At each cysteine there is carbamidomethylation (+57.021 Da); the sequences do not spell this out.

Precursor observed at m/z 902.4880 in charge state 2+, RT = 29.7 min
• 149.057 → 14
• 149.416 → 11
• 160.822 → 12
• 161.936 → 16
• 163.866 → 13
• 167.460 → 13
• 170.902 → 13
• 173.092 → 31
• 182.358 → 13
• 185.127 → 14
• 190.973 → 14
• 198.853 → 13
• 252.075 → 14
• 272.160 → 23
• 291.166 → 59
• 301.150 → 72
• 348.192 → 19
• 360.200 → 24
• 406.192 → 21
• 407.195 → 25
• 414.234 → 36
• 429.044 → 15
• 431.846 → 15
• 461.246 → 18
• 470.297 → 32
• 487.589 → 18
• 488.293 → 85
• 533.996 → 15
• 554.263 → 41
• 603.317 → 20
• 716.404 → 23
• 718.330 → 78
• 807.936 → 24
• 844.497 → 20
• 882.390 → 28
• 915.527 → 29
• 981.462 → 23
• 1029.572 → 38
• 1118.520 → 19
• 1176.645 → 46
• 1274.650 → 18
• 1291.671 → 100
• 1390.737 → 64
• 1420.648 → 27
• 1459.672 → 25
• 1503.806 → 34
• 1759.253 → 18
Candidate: TAQLVDFNAKLDGQRK [very strong, 99%]
Calculated monoisotopic mass: 1802.9639 Da
Precursor mass error: -1.4 ppm
Share of listed intensity explained: 45%
Organism: Flavobacterium johnsoniae
Residues whose order the peaks leave open: T1-A2, G13-K16
Peaks accounted for:
ion	m/z
y4	488.293
y5 +D	603.317
y6 +L	716.404
y7 +K	844.497
y8 +A	915.527
y9 +N	1029.572
y10 +F	1176.645
y11 +D	1291.671
y12 +V	1390.737
b2 +TA	173.092
b3 +Q	301.150
b4 +L	414.234
y11-NH3	1274.650
y14-NH3^2	807.936
Likely co-fragmented peptide: GITINTSHVEYETANR (2+), giving b3 272.160, y3 360.200, y4 461.246, y7 882.390, y8 981.462, y9 1118.520, y12 1420.648

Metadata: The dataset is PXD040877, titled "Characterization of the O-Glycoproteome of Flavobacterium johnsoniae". The sample was prepared from Flavobacterium johnsoniae UW101. Experimental condition: strain: UW101; extract: SDS-PAGE gel bands, trypsin digest. Cleaved with trypsin. Instrument used: Orbitrap Fusion Lumos.